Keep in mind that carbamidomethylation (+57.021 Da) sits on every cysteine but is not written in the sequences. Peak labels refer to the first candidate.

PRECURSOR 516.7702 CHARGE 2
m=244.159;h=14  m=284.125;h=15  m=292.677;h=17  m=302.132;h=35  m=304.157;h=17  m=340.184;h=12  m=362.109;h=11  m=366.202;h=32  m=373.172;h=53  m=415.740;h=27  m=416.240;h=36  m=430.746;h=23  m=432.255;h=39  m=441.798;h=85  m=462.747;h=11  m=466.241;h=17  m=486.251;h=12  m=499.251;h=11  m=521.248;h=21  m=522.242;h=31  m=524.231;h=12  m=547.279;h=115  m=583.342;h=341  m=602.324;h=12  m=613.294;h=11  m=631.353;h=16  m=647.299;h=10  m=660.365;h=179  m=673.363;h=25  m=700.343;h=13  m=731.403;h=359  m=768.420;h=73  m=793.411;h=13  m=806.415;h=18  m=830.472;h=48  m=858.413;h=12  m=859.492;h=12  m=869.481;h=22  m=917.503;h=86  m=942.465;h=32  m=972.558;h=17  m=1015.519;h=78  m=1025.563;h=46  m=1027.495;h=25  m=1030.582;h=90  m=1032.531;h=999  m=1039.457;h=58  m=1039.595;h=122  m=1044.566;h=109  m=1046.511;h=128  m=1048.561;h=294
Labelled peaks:
m/z 304.16: y2+
m/z 432.26: y3+
m/z 547.28: y4+
m/z 660.37: y5+
m/z 731.40: y6+
m/z 366.20: y6++
m/z 830.47: y7+
m/z 415.74: y7++
m/z 917.50: y8+
m/z 302.13: b3+
m/z 373.17: b4+
m/z 486.25: b5+
m/z 858.41: b8+
m/z 284.13: b3-H2O+
m/z 1032.53: precursor+
Candidate: DSVALDKER
ID confidence: confident, 99%
Monoisotopic mass: 1031.5247 Da; Share of listed intensity explained: 52%; Backbone bonds with an ion: 8 of 8; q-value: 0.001; Protein: Zinc finger CCCH domain-containing protein 13 (Zc3h13, E9Q784)

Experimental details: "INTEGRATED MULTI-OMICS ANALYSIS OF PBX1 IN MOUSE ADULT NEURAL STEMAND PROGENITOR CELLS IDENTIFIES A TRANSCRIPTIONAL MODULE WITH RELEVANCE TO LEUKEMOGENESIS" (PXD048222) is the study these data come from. Sample origin: Mus musculus. The protease here was trypsin. Instrument of acquisition: timsTOF Pro 2. Note that fragments of known charge are reported as if singly charged.